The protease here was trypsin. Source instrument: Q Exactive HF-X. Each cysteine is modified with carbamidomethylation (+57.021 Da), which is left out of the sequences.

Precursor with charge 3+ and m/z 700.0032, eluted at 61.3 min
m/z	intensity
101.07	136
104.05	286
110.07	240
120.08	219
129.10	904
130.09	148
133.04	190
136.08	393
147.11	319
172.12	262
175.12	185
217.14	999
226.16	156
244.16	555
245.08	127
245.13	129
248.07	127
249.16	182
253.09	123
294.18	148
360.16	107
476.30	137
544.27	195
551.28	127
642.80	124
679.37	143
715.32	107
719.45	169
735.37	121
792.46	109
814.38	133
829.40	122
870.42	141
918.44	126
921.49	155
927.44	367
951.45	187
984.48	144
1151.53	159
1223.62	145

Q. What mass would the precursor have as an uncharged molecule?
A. Applying (m/z − 1.00728) × 3 yields 2096.988 Da.

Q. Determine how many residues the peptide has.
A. Peptide length = 17 residues.

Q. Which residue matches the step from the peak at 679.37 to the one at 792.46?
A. Delta = 113.09; match: leucine or isoleucine (L/I) (residue mass 113.08).

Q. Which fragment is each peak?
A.
| m/z | ion |
|---|---|
| 101.07 | immonium Q |
| 104.05 | immonium M |
| 120.08 | immonium F |
| 129.10 | y1-H2O |
| 130.09 | y1-NH3 |
| 147.11 | y1 |
| 217.14 | a2 |
| 245.13 | b2 |
| 294.18 | y2 |
| 360.16 | b3 |
| 551.28 | y4 |
| 679.37 | y5 |
| 792.46 | y6 |
| 918.44 | y15-H2O++ |
| 927.44 | y15++ |
| 1223.62 | y10 |

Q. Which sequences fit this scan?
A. MLDEEEKSDTQLKEQFK
Assignment confidence: near certain, 99%

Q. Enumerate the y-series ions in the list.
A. y1, y2, y4, y5, y6, y10 and y15.